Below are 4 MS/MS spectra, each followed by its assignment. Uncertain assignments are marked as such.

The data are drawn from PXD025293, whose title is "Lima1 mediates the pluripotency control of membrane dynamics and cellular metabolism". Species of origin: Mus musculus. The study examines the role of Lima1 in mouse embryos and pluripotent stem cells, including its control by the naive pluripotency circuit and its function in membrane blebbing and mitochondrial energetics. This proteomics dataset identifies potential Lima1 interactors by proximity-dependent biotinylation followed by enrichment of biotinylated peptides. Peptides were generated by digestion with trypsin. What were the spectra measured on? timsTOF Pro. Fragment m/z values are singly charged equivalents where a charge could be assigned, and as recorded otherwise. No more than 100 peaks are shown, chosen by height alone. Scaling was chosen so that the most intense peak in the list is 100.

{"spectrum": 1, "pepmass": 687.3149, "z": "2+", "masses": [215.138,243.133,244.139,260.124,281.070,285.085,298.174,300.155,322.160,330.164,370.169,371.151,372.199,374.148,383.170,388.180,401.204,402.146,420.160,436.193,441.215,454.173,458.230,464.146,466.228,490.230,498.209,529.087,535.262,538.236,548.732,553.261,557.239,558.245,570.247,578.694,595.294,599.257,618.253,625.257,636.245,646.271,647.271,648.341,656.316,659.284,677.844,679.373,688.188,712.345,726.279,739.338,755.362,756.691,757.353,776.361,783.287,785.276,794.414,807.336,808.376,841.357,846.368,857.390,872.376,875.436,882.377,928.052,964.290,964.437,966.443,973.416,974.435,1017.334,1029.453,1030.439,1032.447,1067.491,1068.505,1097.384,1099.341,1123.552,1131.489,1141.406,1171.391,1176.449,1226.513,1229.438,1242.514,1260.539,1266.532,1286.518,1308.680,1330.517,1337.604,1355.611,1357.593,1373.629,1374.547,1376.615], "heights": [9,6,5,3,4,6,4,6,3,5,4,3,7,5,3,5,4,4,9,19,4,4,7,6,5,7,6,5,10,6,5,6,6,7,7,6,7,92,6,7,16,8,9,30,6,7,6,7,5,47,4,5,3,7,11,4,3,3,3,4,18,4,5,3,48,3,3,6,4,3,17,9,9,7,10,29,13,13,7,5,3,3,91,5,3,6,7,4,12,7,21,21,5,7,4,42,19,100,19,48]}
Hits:
1. LETGTC[+57.0215]IYM[+15.9949]NR (99%)
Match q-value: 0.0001 | Observed mass: 1372.615 Da
Explained peaks: y3 at 436.19, y4 at 599.26, y5 at 712.35, y6 at 872.38, y7 at 973.42, y8 at 1030.44, y9 at 1131.49, y10 at 1260.54, b2 at 243.13, b4 at 401.20, y3-64 at 372.20, y4-64 at 535.26, y5-64 at 648.34, y6-64 at 808.38, y8-64 at 966.44, y9-64 at 1067.49, y9-18^2+ at 557.24, y10-18 at 1242.51, b7-18 at 757.35, a2 at 215.14, TGT internal at 260.12

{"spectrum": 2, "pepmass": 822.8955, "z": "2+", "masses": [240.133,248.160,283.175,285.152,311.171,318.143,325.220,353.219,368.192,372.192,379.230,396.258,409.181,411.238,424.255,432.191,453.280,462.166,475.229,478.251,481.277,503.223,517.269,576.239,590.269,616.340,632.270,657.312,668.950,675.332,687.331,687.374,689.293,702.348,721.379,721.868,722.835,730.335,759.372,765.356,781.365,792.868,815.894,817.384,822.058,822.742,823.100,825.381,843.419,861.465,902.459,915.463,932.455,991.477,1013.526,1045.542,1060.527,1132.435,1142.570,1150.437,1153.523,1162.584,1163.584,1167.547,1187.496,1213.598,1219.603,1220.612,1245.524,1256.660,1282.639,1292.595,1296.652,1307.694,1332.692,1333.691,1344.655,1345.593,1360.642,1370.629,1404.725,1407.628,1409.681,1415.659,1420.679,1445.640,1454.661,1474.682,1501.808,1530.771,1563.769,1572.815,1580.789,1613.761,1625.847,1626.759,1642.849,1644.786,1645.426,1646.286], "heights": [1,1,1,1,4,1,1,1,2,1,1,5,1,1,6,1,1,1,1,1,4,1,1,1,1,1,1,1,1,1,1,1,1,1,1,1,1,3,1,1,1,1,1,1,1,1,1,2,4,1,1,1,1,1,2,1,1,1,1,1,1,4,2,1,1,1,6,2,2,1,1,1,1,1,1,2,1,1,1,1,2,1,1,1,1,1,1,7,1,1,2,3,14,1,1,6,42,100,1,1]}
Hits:
1. AVNM[+15.9949]AEGIIHDTETK (90%)
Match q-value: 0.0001 | Taxon: Mus musculus | Observed mass: 1643.776 Da
Explained peaks: y2 at 248.16, y4 at 478.25, y6 at 730.34, y7 at 843.42, y9 at 1013.53, y10 at 1142.57, y11 at 1213.60, y12 at 1360.64, y13 at 1474.68, b3 at 285.15, b4 at 432.19, b5 at 503.22, b6 at 632.27, b7 at 689.29, b9 at 915.46, b11 at 1167.55, b4-64 at 368.19, parent at 1644.79

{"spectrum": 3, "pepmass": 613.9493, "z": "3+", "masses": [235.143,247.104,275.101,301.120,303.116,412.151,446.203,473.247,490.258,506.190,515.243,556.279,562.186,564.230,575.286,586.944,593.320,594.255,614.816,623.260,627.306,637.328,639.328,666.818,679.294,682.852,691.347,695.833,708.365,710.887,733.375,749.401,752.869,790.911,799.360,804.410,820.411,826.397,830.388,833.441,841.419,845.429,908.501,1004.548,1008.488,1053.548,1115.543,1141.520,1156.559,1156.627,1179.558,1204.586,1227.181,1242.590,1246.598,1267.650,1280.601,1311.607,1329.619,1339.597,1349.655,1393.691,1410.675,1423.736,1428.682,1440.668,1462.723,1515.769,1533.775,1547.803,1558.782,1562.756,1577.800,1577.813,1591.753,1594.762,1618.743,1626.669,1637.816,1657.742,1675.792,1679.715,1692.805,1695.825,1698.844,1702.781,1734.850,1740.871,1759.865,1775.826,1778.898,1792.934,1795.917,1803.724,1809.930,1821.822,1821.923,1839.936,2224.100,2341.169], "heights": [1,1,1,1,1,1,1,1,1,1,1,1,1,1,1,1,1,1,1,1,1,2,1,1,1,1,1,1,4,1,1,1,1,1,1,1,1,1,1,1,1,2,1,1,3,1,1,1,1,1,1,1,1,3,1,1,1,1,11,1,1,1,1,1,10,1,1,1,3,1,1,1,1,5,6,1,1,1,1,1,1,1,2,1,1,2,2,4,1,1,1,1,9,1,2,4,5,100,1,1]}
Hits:
1. M[+15.9949]TYVSSFYHAFSGAQK (99%)
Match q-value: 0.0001 | Observed mass: 1838.826 Da
Explained peaks: y5 at 490.26, y6 at 637.33, y7 at 708.37, y8 at 845.43, y9 at 1008.49, y11 at 1242.59, y12 at 1329.62, y13 at 1428.68, y14 at 1591.75, y15 at 1692.81, b3 at 412.15, y7-17 at 691.35, y12-18 at 1311.61, y13-18 at 1410.68

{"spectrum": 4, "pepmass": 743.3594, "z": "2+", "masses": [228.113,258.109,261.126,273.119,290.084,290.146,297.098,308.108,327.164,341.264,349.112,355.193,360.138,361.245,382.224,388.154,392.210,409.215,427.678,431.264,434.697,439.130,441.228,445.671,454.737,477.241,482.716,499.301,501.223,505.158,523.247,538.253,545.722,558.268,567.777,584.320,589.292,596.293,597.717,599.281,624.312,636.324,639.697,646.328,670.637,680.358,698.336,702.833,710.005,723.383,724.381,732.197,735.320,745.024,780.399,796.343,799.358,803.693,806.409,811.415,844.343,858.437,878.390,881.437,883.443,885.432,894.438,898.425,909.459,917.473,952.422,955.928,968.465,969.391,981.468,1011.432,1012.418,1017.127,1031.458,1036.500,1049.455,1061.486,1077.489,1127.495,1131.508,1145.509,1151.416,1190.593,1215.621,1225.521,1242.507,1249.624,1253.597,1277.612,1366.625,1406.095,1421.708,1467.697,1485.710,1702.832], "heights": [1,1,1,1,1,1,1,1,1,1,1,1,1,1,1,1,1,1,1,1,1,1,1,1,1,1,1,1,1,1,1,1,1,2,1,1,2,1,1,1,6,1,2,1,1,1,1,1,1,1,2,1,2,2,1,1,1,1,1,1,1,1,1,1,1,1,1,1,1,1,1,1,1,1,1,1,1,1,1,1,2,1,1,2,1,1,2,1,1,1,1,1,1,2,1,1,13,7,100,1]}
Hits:
1. HASIQM[+15.9949]NVAEVDR (60%)
Observed mass: 1484.704 Da
Explained peaks: y2 at 290.15, y5 at 589.29, y9 at 1077.49, y10 at 1190.59, y11 at 1277.61, b4 at 409.22, b9 at 968.47, y2-17 at 273.12, y4-17 at 501.22, parent at 1485.71